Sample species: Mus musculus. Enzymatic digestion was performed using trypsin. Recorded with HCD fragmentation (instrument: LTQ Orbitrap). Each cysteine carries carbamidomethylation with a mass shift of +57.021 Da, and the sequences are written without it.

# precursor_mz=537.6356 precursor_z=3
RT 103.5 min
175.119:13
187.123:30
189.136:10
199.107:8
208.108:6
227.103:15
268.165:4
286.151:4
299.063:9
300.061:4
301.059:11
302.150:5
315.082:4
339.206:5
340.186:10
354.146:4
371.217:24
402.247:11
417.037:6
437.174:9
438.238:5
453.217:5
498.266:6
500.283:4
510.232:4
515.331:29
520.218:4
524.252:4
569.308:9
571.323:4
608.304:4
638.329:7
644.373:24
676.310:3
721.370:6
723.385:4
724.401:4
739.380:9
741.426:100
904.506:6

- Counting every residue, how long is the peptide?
  14 residues.

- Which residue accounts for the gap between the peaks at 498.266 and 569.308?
  Observed difference: 71.042. Matching residue: alanine (A). Residue mass: 71.037.

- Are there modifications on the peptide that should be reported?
  Yes, modified as follows: dimethylation on the N-terminus.

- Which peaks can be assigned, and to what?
  175.119 [y1]; 187.123 [a1]; 199.107 [internal-PE-CO]; 227.103 [internal-PE]; 268.165 [internal-PVA]; 286.151 [y2-NH3]; 302.150 [b2]; 340.186 [internal-LPE]; 371.217 [y6^2]; 402.247 [y3]; 498.266 [b4]; 515.331 [y4]; 569.308 [b5]; 638.329 [b6-H2O]; 644.373 [y5]; 724.401 [y6-NH3]; 739.380 [b7-H2O]; 741.426 [y6]

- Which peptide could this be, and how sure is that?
  [Dimethyl]-WSPVASTLPELVQR (fairly high, 90%)

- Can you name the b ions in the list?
  b2, b4 and b5.

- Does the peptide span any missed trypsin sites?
  Zero missed sites.

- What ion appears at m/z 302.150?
  The identity of the m/z 302.150 peak is b2: the first 2 residues (WS), charge 1+.